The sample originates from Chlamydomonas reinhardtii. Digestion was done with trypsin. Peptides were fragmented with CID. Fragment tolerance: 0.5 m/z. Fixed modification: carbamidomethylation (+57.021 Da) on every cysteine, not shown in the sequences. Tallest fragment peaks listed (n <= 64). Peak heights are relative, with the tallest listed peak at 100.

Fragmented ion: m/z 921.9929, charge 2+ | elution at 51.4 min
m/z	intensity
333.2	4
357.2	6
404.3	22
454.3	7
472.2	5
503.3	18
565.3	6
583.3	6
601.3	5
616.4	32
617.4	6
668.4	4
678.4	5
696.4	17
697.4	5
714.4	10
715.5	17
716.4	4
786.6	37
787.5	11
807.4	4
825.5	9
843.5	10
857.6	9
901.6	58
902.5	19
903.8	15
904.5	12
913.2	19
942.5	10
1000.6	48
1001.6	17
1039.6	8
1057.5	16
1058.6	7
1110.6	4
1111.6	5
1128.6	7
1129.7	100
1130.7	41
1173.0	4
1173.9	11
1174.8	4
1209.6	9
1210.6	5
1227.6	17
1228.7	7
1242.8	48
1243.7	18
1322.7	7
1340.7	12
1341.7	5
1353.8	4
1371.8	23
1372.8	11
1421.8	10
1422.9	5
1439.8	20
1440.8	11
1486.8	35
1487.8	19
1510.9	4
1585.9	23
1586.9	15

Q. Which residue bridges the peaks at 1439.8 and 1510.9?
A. Observed 71.1, residue mass 71.0, matched to alanine (A).

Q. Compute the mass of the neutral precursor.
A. The calculation (m/z − 1.00728) × 2 returns 1841.971 Da.

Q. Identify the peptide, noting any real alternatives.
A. EKVDEIEVDAVLVATGR [99%]

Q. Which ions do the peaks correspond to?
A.
333.2 → y3
357.2 → b3
404.3 → y4
454.3 → b4-H2O
472.2 → b4
503.3 → y5
583.3 → b5-H2O
601.3 → b5
616.4 → y6
617.4 → y6 isotope
696.4 → b6-H2O
714.4 → b6
715.5 → y7
716.4 → y7 isotope
786.6 → y8
787.5 → y8 isotope
825.5 → b7-H2O
843.5 → b7
857.6 → y16 2+
901.6 → y9
902.5 → y9 isotope
913.2 → p-H2O 2+
942.5 → b8
1000.6 → y10
1001.6 → y10 isotope
1039.6 → b9-H2O
1057.5 → b9
1058.6 → b9 isotope
1110.6 → b10-H2O
1128.6 → b10
1129.7 → y11
1130.7 → y11 isotope
1209.6 → b11-H2O
1227.6 → b11
1228.7 → b11 isotope
1242.8 → y12
1243.7 → y12 isotope
1322.7 → b12-H2O
1340.7 → b12
1341.7 → b12 isotope
1353.8 → y13-H2O
1371.8 → y13
1372.8 → y13 isotope
1421.8 → b13-H2O
1439.8 → b13
1440.8 → b13 isotope
1486.8 → y14
1487.8 → y14 isotope
1510.9 → b14
1585.9 → y15
1586.9 → y15 isotope

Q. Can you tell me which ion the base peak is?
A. The peak at m/z 1129.7 belongs to y11, i.e. the last 11 residues (EVDAVLVATGR), charge 1+.